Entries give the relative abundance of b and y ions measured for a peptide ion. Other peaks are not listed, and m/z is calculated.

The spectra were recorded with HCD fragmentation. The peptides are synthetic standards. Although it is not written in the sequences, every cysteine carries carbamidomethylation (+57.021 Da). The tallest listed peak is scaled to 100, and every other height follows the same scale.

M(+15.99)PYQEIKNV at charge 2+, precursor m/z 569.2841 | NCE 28
118.086 (15) <y1>;
232.129 (100) <y2>;
245.095 (53) <b2>;
360.224 (89) <y3>;
408.159 (42) <b3>;
447.240 (13) <y7++>;
453.723 (6) <b7++>;
473.308 (36) <y4>;
495.766 (37) <y8++>;
510.745 (45) <b8++>;
536.217 (23) <b4>;
602.351 (43) <y5>;
665.260 (64) <b5>;
730.409 (46) <y6>;
778.344 (93) <b6>;
893.473 (47) <y7>;
906.439 (44) <b7>;
990.525 (47) <y8>;
1020.482 (6) <b8>

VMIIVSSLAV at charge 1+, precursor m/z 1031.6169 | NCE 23
344.200 (15) <b3>;
457.284 (39) <b4>;
556.353 (48) <b5>;
575.340 (17) <y6>;
730.417 (29) <b7>;
843.501 (57) <b8>;
914.538 (100) <b9>

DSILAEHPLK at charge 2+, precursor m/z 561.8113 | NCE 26
147.113 (20) <y1>;
203.066 (19) <b2>;
260.197 (4) <y2>;
316.150 (56) <b3>;
357.250 (36) <y3>;
404.240 (14) <y7++>;
429.234 (16) <b4>;
460.782 (34) <y8++>;
494.309 (16) <y4>;
500.271 (8) <b5>;
504.298 (12) <y9++>;
623.351 (26) <y5>;
629.314 (7) <b6>;
694.388 (95) <y6>;
766.373 (12) <b7>;
807.472 (100) <y7>;
920.556 (9) <y8>;
976.510 (5) <b9>